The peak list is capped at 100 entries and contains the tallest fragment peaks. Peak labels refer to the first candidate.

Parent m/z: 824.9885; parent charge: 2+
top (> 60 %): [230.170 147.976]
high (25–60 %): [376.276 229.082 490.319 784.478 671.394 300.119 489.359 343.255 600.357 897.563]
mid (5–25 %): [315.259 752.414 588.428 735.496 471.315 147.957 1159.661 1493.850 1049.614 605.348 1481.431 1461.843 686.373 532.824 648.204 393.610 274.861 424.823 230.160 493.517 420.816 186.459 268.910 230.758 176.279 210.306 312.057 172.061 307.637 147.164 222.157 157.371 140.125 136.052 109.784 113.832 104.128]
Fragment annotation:
- y1 +K(+229.16), 376.276
- y2 +N, 490.319
- y3 +D, 605.348
- y4 +F, 752.414
- y7 +ALI, 1049.614
- b1 +(+229.16)-I, 343.255
- b2 +Q, 471.315
- b3 +E, 600.357
- b4 +A, 671.394
- b5 +L, 784.478
- b6 +I, 897.563
- b8 +FD, 1159.661
- a1, 315.259
- cleaved tag, 230.170
Shortlist:
  (+229.16)-IQEALIFDNK(+229.16) (prob. 0.99)
Modifications: a TMT 6/10/11-plex tag on the N-terminus and a TMT 6/10/11-plex tag on K10
Molecular formula: C70[13C]8H127N15[15N]2O21
Calculated mass: 1647.9602 Da
Cleavages seen: 9 of 9
Neutral mass: 1647.962 Da
Specificity: one end was not made by the enzyme

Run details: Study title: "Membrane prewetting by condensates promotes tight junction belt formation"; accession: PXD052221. Organism of origin: Canis lupus familiaris. Experimental condition: strain: MDCK-II. Digestion of the proteins employed trypsin. The instrument used was Orbitrap Fusion Lumos.